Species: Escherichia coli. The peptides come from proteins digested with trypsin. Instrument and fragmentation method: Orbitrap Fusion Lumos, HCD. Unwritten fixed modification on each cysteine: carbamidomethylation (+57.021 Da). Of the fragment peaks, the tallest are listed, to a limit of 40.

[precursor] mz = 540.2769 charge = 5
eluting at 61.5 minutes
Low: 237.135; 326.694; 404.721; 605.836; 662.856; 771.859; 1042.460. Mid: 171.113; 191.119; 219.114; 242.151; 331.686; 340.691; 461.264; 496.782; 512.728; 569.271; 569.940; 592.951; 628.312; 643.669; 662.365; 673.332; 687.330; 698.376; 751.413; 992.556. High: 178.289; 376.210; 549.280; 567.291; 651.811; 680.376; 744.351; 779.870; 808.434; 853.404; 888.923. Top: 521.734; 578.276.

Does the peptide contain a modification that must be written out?
Yes. Present: oxidation on M23.

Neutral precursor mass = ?
The neutral mass is 2696.348 Da, from (m/z − 1.00728) × 5.

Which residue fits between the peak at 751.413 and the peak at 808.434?
The residue mass of glycine (G) is 57.021, which matches the gap of 57.021.

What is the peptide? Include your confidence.
VHSAATIAGIAFANAFLGVCHSM(+15.99)AHK, very high

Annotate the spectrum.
{"internal GI": 171.113, "internal AF-CO": 191.119, "internal AF": 219.114, "b(2)": 237.135, "internal IAG": 242.151, "b(7)-H2O++": 331.686, "b(7)++": 340.691, "b(8)++": 376.210, "b(9)++": 404.721, "b(10)++": 461.264, "b(11)++": 496.782, "y(9)-H2O++": 512.728, "y(9)++": 521.734, "b(6)-H2O": 549.280, "b(6)": 567.291, "y(15)+++": 569.271, "y(10)++": 578.276, "y(16)+++": 592.951, "b(13)++": 605.836, "y(11)++": 651.811, "b(7)-H2O": 662.365, "b(14)++": 662.856, "y(19)+++": 673.332, "b(7)": 680.376, "y(12)++": 687.330, "b(15)++": 698.376, "y(13)++": 744.351, "b(8)": 751.413, "y(14)++": 779.870, "b(9)": 808.434, "y(15)++": 853.404, "y(16)++": 888.923, "b(11)": 992.556, "y(9)": 1042.460}

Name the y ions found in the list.
y9, y10, y11, y12, y13, y14, y15, y16 and y19.

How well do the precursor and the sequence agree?
With a calculated m/z of 540.2736, the error comes to +6.1 ppm.